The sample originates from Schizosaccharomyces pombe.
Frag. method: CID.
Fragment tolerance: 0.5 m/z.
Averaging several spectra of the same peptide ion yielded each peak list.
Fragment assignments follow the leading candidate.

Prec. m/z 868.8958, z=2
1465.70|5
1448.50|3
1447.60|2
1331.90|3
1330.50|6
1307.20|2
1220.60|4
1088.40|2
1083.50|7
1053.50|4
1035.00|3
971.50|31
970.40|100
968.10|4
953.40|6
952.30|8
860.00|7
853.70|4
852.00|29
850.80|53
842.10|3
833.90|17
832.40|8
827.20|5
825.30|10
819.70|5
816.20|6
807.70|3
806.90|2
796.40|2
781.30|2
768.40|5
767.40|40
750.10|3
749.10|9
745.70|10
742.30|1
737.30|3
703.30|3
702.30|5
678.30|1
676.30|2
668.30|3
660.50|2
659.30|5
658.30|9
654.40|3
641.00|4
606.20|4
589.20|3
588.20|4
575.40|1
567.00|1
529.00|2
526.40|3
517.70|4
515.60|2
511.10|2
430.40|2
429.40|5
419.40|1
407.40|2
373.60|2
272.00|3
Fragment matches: [(272.00, "y2"), (588.20, "y6"), (702.30, "y7"), (816.20, "y8"), (970.40, "y10"), (1083.50, "y11"), (1330.50, "y13"), (745.70, "y14 2+"), (767.40, "b6"), (1220.60, "b11"), (1465.70, "b14"), (952.30, "y10-H2O"), (749.10, "b6-H2O"), (1447.60, "b14-H2O"), (1448.50, "b14-NH3"), (860.00, "precursor-H2O 2+"), (703.30, "y7 13C"), (750.10, "b6-H2O 13C"), (768.40, "b6 13C"), (971.50, "y10 13C")]
First choice: VFC[Carbamidomethyl]C[Carbamidomethyl]SLPGNNASGTPR
Probability: 0.99
Other candidates: -
PTMs: carbamidomethylation on C3 and carbamidomethylation on C4
Elemental formula: C71H113N23O24S2
Calculated monoisotopic mass: 1735.7770 Da
Intensity explained: 53%
Source protein: UBA domain-containing protein 6 (ucp6, Q10187)
Organism: Schizosaccharomyces pombe
Stretches of unproven order: V1-F2, C4-S5, P7-G8, S12-T14, P15-R16